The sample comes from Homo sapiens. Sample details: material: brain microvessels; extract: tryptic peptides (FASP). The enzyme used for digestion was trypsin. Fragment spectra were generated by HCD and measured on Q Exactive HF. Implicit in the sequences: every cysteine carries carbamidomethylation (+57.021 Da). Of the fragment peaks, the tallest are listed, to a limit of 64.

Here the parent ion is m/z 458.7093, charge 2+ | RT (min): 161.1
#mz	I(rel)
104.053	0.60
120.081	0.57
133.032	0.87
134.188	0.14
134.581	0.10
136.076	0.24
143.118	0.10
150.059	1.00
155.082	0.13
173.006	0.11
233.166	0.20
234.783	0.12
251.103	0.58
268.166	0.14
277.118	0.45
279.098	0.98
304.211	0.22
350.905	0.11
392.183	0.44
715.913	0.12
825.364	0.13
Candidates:
1) DYIFEVM (85%)
Mods: none; Molecular formula: C43H61N7O13S; Monoisotopic mass: 915.4048 Da; Precursor error: -0.8 ppm; Intensity explained: 66%; Cleavages seen: 3 of 6; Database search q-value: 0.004; Precursor neutral mass: 915.404 Da; Order not fixed by the main ion series: D1-Y2, F4-V6
Ions assigned: 104.053 = imm. M; 120.081 = imm. F; 136.076 = imm. Y; 150.059 = y1; 251.103 = a2; 277.118 = int. FE; 279.098 = b2; 392.183 = b3